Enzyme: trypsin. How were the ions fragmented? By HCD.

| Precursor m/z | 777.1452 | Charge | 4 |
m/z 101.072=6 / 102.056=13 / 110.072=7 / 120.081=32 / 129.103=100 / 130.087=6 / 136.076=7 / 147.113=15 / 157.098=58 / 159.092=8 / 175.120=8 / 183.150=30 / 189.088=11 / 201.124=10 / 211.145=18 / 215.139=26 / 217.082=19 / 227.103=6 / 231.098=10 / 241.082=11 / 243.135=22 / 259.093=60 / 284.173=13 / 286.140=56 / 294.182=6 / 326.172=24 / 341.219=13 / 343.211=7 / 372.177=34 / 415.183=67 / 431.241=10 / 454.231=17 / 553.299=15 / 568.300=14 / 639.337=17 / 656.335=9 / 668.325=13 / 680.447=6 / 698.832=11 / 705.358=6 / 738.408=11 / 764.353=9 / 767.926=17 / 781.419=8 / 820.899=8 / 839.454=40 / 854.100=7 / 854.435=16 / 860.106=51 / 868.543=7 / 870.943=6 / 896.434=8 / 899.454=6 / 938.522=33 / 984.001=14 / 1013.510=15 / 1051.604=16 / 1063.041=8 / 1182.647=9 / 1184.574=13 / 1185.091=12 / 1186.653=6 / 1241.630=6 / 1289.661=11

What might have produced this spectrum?
(+43.01)-IEEIPLDQVDIDKENEMLVTVAHFHK (0.99)

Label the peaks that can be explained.
y1	147.11
y2	284.17
y3	431.24
y4	568.30
y5	639.34
y7	839.45
y8	938.52
y9	1051.60
y10	1182.65
y15++	899.45
y17++	1013.51
y18++	1063.04
y22++	1289.66
y22+++	860.11
b1	157.10
b2	286.14
b3	415.18
b6	738.41
y1-NH3	130.09
a1	129.10
internal-IP-CO	183.15
internal-VT	201.12
internal-IP	211.15
internal-EI-CO	215.14
internal-EE-CO	231.10
internal-EE-H2O	241.08
internal-EI	243.14
internal-EE	259.09
internal-PLD	326.17
internal-EEI	372.18
internal-PLDQ	454.23
internal-PLDQV	553.30
internal-PLDQVD	668.33
imm. Q	101.07
imm. E	102.06
imm. H	110.07
imm. F	120.08

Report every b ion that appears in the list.
b1, b2, b3 and b6.

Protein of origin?
Ubiquitin carboxyl-terminal hydrolase 7 (USP7, Q93009), residues 972 to 997.

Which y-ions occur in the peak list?
y1, y2, y3, y4, y5, y7, y8, y9, y10, y15, y17, y18 and y22.